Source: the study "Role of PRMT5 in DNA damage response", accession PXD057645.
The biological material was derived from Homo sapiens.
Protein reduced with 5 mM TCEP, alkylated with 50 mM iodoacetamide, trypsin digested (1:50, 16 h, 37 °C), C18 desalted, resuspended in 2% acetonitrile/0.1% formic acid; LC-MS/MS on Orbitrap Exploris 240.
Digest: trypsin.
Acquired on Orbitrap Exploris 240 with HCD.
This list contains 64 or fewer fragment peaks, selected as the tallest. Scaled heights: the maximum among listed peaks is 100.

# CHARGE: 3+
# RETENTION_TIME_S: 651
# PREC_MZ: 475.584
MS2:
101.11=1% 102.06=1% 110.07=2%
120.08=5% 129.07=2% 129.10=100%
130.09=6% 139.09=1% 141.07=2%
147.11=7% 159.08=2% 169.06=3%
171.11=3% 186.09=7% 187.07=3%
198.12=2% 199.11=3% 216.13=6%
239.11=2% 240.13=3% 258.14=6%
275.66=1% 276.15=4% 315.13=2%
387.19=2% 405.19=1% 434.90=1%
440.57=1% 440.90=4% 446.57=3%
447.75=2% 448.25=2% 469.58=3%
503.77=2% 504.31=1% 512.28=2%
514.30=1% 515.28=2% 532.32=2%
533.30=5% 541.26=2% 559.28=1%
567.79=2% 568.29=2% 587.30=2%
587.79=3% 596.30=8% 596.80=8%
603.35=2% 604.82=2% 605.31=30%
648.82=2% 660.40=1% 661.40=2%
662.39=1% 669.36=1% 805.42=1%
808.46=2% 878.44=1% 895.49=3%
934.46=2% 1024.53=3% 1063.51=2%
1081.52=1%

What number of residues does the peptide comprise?
Its length is 12 residues.

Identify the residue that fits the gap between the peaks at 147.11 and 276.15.
Measured gap 129.04 versus residue mass 129.04: a match to glutamate (E).

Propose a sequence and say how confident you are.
{"KSKNSFLQSEEK": "confident"}

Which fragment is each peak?
129.10: y1-H2O, 605.31: y10++, 596.80: y10-H2O++ isotope, 596.30: y10-H2O++, 147.11: y1, 130.09: y1-NH3, 216.13: b2, 258.14: y2-H2O, 120.08: F immonium, 276.15: y2, 469.58: p-H2O+++, 199.11: b2-NH3, 198.12: b2-H2O, 541.26: y9++, 387.19: y3-H2O, 1063.51: y9-H2O, 648.82: y11++, 101.11: a1, 102.06: E immonium, 1081.52: y9

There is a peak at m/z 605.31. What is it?
Peak m/z 605.31 -> y10++: the last 10 residues (KNSFLQSEEK), charge 2+.

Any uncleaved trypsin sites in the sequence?
The sequence shows 2: after K1 and K3.

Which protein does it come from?
Uncharacterized protein C16orf46 (C16orf46, Q6P387), residues 228 to 239.